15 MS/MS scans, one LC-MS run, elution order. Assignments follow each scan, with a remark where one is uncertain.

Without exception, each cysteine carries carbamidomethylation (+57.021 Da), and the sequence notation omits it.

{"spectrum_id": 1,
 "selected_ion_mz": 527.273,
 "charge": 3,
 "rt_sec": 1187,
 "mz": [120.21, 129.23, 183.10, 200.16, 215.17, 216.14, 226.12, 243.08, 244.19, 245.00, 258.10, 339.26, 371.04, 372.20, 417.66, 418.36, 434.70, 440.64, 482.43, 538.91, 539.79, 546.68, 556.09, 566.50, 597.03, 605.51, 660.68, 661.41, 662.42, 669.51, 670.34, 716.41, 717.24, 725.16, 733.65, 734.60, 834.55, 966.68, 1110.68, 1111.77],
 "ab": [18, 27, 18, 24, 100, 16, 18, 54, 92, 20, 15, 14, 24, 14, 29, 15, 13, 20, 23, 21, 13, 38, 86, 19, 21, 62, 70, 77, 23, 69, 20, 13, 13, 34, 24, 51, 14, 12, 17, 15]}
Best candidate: LEQVFEMHGHKPK (confident)
From protein: Ferritin-like domain-containing protein (BK022_08380, A0A1S1P6T4)
Order taken from the database: L1-E2, M7-H8, G9-K11, P12-K13
Peak identities:
F immonium: 120.21
y1-18: 129.23
a2: 215.17
y2-18 or b2-17: 226.12
b2: 243.08
y2: 244.19
b3 or y9(3+): 371.04
y7(2+): 417.66
y8(2+): 482.43
y9(2+): 556.09
y5: 566.50
y10(2+): 605.51
y11(2+): 669.51
y7: 834.55
y9: 1110.68
y9 M+1: 1111.77

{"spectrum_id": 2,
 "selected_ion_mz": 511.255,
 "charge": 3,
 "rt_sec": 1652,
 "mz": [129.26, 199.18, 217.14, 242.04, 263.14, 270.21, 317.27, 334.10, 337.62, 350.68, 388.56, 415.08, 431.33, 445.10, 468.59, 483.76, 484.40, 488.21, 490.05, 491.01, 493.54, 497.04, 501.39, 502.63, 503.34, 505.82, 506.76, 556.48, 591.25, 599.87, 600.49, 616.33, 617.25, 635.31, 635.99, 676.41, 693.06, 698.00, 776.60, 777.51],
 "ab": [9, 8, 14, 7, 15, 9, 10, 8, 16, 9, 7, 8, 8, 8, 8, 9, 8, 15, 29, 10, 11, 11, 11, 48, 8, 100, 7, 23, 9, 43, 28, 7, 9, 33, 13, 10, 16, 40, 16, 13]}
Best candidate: M(ox)DASTPLATAERPR (fairly confident)
Order taken from the database: P6-A10, E11-R14
Peak identities:
b2: 263.14
b3: 334.10
y9(3+): 337.62
b10(2+): 488.21
y9(2+): 505.82
y10(2+): 556.48
y11(2+): 599.87
y12(2+): 635.31
y13(2+): 693.06

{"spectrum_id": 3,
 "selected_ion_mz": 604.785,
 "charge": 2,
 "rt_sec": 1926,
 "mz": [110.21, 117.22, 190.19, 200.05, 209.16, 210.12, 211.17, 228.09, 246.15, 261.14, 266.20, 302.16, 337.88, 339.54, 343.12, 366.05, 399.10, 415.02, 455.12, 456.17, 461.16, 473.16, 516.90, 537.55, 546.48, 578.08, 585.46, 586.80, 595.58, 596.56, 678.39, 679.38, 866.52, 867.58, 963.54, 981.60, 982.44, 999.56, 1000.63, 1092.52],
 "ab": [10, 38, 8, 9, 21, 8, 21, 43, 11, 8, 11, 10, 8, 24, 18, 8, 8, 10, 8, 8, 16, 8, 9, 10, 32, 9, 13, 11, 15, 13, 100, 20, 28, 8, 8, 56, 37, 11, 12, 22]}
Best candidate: VQDGMPYAEAK (fairly confident)
From protein: Large-conductance mechanosensitive channel (mscL, A9W5W6)
Order taken from the database: V1-Q2, G4-M5, P6-K11
Peak identities:
a2 or y2-18: 200.05
b2-17: 211.17
b2: 228.09
b3: 343.12
y10-18(2+): 546.48
precursor-18(2+): 595.58
y6: 678.39
y6 M+1: 679.38
y8: 866.52
y8 M+1: 867.58
y9-18 or a9: 963.54
y9: 981.60
y9 M+1: 982.44
y10-17: 1092.52

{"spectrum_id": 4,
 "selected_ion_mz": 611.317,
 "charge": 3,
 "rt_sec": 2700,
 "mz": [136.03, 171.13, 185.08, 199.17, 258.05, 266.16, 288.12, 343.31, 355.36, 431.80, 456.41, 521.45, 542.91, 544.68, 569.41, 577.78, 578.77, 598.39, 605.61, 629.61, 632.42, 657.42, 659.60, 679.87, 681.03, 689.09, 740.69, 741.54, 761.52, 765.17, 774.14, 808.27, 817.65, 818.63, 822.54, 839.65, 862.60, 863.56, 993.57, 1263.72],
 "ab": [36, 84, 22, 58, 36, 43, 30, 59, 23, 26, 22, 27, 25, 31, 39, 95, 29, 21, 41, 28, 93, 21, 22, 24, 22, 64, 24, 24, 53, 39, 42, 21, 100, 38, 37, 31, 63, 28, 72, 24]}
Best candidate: TPSGIIGNVMTYEHKGK (confident)
Order taken from the database: G7-N8, E13-K17
Peak identities:
Y immonium: 136.03
a2: 171.13
b2: 199.17
b4: 343.31
y7(2+): 431.80
b5: 456.41
b6: 569.41
y16(3+): 577.78
y5: 598.39
precursor-18(3+): 605.61
y11(2+): 632.42
y12-18(2+): 679.87
y12(2+): 689.09
b8: 740.69
y6: 761.52
y14(2+): 774.14
y15(2+): 817.65
b9: 839.65
y7: 862.60
y7 M+1: 863.56
y8: 993.57
y11: 1263.72

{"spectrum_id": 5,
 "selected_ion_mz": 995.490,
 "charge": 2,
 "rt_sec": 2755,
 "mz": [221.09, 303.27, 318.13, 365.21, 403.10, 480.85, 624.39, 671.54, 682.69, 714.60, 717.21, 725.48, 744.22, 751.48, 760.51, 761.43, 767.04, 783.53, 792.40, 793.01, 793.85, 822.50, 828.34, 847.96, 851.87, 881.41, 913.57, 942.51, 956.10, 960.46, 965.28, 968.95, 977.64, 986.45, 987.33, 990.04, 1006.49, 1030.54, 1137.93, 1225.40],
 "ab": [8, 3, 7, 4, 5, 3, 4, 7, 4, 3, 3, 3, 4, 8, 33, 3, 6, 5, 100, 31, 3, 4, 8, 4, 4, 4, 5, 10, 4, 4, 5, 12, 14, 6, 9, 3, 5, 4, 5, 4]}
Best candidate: TFSAPPSTATSPGAM(ox)GPIQR (fairly confident)
Order taken from the database: T1-A4, P5-S11, P12-A14, M15-I18, Q19-R20
Peak identities:
a2: 221.09
y2: 303.27
b3-18: 318.13
y6: 717.21
y16(2+): 792.40
y9: 942.51
precursor-18(2+): 986.45
precursor-17(2+): 987.33
b11-18: 1030.54

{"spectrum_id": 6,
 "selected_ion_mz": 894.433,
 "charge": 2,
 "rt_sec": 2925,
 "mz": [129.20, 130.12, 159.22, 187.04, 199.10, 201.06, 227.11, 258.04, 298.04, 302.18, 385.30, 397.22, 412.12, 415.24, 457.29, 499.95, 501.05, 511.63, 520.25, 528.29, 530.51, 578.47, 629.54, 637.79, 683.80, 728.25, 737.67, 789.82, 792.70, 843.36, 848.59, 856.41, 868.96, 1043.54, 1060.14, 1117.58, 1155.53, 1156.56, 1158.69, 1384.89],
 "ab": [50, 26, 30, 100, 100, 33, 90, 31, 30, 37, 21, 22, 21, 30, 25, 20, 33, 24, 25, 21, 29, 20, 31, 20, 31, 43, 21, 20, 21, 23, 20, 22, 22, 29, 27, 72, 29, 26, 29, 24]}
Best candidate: ILETAKPTADDLDEGEA (fairly confident)
From protein: Protein RecA (recA, A0A1S1P431)
Order taken from the database: E3-T4, K6-D11, D13-A17
Peak identities:
a2: 199.10
y2-18: 201.06
b2: 227.11
b4: 457.29
y5: 520.25
b5: 528.29
b11(2+): 578.47
b11: 1155.53
b11 M+1: 1156.56

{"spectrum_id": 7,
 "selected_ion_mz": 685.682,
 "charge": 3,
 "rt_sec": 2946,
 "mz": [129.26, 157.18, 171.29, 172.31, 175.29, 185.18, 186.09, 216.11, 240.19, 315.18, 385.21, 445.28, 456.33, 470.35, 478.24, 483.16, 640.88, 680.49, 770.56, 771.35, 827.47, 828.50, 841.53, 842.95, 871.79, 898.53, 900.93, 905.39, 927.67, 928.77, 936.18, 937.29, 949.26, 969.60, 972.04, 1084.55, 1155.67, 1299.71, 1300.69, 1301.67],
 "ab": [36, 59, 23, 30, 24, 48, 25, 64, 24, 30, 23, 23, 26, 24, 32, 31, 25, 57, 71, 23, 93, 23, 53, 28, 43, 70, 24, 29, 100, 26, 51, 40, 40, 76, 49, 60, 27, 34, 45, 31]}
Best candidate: LAEGEQKPLTFAYETETK (fairly confident)
From protein: Formate--tetrahydrofolate ligase (fhs, A9VZT0)
Order taken from the database: L1-A2, E5-K7, P8-F11, Y13-E14, T15-K18
Peak identities:
y1-18: 129.26
a2: 157.18
b2: 185.18
y4: 478.24
y6: 770.56
y7: 841.53
y14(2+): 842.95
y15(2+): 871.79
y16(2+): 936.18
y11: 1299.71

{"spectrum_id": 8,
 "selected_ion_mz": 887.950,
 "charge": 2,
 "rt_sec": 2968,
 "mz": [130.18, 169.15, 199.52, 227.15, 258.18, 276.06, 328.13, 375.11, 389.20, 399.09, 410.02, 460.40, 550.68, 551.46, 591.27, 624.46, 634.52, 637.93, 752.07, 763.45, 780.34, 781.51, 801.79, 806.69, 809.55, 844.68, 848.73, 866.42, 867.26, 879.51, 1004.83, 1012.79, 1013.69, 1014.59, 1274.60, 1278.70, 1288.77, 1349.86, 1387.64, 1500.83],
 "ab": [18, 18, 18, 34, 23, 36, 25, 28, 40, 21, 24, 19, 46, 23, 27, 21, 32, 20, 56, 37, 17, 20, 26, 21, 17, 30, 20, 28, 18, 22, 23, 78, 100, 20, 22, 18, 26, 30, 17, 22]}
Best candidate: TGDTLCDPKDAVILEK (fairly confident)
From protein: Elongation factor G (fusA, A9W4P8)
Order taken from the database: T1-T4, L5-D7, P8-I13, E15-K16
Peak identities:
y2-18: 258.18
y2: 276.06
b4: 375.11
y3: 389.20
a5: 460.40
b7: 763.45
y9: 1012.79

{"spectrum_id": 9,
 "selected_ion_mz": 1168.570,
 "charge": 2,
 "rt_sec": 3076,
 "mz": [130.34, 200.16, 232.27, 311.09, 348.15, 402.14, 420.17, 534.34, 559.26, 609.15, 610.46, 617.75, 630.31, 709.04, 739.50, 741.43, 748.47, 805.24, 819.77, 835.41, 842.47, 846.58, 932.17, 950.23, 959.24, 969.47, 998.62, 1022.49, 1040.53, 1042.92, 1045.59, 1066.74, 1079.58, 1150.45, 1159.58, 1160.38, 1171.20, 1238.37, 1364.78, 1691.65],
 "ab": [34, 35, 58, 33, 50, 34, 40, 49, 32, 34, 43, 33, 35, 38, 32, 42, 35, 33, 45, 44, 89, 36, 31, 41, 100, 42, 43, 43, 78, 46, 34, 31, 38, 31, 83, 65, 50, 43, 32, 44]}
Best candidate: AGKYPQPDDKAFQAAAASADWK (fairly confident)
Order taken from the database: A1-K3, P5-Q6, P7-D9, K10-A15, A16-K22
Peak identities:
b4-18: 402.14
b4: 420.17
y7: 748.47
y16(2+): 846.58
y18(2+): 959.24
y19(2+): 1040.53
precursor-18(2+): 1159.58
y13: 1364.78
y16: 1691.65

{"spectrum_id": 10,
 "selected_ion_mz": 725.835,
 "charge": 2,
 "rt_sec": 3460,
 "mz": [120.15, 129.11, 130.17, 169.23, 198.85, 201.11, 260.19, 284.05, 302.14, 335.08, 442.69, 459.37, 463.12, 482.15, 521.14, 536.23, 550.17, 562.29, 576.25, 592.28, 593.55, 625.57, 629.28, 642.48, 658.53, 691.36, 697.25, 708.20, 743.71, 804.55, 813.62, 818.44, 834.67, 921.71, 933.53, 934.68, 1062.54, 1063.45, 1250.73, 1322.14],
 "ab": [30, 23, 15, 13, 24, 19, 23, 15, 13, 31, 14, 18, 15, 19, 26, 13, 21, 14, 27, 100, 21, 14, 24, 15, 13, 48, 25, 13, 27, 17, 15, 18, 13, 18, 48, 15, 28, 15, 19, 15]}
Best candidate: EATSEELVAWCR (confident)
From protein: 3-methylmercaptopropionyl-CoA ligase (KEC54_23400, A0AAX3WCN0)
Order taken from the database: E1-A2, C11-R12
Peak identities:
b2: 201.11
b3-18: 284.05
b3: 302.14
y2: 335.08
y3: 521.14
y4: 592.28
b6-18: 629.28
y5: 691.36
y6: 804.55
y7: 933.53
y7 M+1: 934.68
y8: 1062.54
y8 M+1: 1063.45
y10: 1250.73

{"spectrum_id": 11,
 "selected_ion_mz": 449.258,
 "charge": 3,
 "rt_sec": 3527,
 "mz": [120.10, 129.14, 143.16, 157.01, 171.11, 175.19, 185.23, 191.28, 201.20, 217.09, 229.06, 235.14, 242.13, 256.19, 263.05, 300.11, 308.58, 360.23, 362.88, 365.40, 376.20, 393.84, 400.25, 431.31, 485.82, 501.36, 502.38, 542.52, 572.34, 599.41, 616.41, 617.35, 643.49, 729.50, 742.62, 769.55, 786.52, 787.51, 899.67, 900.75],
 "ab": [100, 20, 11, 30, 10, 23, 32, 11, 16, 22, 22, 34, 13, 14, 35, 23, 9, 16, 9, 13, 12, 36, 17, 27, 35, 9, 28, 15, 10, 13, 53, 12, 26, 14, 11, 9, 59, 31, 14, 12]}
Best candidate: FDLALGLNAAGKR (confident)
Order taken from the database: F1-D2, G11-K12
Peak identities:
F immonium: 120.10
y1: 175.19
a2: 235.14
y8(3+) or b2: 263.05
y3: 360.23
y7(2+): 365.40
b3: 376.20
y8(2+): 393.84
y4: 431.31
y10(2+): 485.82
y5: 502.38
y11(2+): 542.52
b6-18 or y6-17: 599.41
y6: 616.41
y7: 729.50
y8: 786.52
y8 M+1: 787.51
y9: 899.67

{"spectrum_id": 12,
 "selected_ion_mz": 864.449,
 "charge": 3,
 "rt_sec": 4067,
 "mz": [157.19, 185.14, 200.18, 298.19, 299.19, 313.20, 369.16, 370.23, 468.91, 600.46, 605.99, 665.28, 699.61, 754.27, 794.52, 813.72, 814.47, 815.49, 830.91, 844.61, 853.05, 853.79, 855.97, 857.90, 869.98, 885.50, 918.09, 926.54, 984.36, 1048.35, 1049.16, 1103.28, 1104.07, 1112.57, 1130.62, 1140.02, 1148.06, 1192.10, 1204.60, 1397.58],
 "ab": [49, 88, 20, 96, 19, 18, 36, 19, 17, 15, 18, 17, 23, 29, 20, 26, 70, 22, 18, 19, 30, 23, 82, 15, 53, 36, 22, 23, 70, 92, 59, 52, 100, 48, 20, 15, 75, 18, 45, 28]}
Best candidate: ALLAQGADILTQHTDSAAPLQEAEK (fairly confident)
Order taken from the database: A1-L2, G6-A7, T11-A17, P19-K25
Peak identities:
a2: 157.19
b2: 185.14
b3: 298.19
b7(2+): 313.20
b4: 369.16
y15(2+): 813.72
y7: 814.47
y7 M+1: 815.49
b17(2+): 853.79
y16(2+): 869.98
y8: 885.50
y17(2+): 926.54
y18(2+): 984.36
y20(2+): 1048.35
y22(2+): 1148.06
y23(2+): 1204.60

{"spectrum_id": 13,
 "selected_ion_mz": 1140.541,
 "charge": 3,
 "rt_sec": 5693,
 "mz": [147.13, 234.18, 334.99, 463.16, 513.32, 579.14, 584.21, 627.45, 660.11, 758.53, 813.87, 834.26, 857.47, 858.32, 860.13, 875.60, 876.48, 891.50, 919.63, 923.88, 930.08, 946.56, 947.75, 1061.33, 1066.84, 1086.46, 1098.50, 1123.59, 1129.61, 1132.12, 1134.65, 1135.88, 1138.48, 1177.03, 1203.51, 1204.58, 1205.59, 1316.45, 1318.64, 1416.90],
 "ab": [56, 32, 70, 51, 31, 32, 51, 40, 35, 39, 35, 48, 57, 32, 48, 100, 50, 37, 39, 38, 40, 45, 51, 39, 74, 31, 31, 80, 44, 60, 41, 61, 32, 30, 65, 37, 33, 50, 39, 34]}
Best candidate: TGVNSLM(ox)GVAPTAQDFVTQAVISDM(ox)FEDQTSK (fairly confident)
From protein: DUF305 domain-containing protein (BK022_13360, A0A1S1P4R1)
Order taken from the database: T1-V9, P11-T12, A13-V21, S23-D28
Peak identities:
y1: 147.13
y2: 234.18
y3: 334.99
y4: 463.16
b9-18: 857.47
b9-18 M+1: 858.32
b9: 875.60
b9 M+1: 876.48
b10: 946.56
precursor-18(3+): 1134.65
y20(2+): 1138.48
y10: 1203.51
y10 M+1: 1204.58
y11: 1316.45

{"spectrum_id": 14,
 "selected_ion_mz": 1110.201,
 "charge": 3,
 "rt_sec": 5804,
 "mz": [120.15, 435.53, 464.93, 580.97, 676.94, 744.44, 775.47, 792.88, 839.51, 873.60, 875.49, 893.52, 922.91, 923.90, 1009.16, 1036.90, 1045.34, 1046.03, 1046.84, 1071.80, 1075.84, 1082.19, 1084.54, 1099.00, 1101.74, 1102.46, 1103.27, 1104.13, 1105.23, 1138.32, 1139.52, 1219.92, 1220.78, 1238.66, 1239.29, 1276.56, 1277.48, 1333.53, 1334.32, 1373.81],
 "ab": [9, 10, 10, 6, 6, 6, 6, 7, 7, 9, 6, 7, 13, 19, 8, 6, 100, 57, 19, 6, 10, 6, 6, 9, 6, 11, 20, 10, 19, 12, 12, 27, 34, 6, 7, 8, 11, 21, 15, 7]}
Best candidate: ATFTGWNLYADPFPAGALCDREGSQIPFAR (fairly confident)
Order taken from the database: A1-W6, P12-F13, P14-D20, R21-E22, G23-R30
Peak identities:
F immonium: 120.15
y10(2+): 580.97
b8-18: 873.60
y8: 875.49
y17(2+): 922.91
y19(2+): 1045.34
b20-18(2+): 1075.84
y20(2+): 1102.46
y21(2+): 1138.32
y22(2+): 1219.92
y23(2+): 1276.56
y24(2+): 1333.53

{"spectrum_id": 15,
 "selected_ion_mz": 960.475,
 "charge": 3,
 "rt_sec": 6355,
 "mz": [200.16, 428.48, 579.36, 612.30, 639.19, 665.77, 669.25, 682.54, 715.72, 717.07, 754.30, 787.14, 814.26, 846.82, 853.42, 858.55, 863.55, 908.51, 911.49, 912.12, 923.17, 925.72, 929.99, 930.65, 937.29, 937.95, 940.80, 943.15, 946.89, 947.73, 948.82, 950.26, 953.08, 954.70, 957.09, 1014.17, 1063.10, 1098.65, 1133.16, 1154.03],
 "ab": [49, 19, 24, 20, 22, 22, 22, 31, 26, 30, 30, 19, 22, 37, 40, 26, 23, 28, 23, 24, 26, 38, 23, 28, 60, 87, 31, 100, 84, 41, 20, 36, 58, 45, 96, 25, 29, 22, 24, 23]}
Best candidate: NITEYGAFVDLGGIDGLLHVTDM(ox)AWR (tentative)
Peak identities:
a2: 200.16
y4: 579.36
b11(2+): 612.30
b13(2+): 669.25
y12(2+): 715.72
b14-18(2+): 717.07
y17(2+): 943.15
precursor-18(3+): 954.70

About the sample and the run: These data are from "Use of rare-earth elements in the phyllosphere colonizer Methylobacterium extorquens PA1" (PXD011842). The sample is from Methylorubrum extorquens PA1. Conditions of this sample: strain: PA1; material: bacterial cells; setting: in planta (Arabidopsis thaliana phyllosphere). Proteins were cut into peptides with trypsin. Fragmentation: HCD; instrument: Orbitrap Fusion. Fragment masses are of low resolution, good to about 0.5 m/z.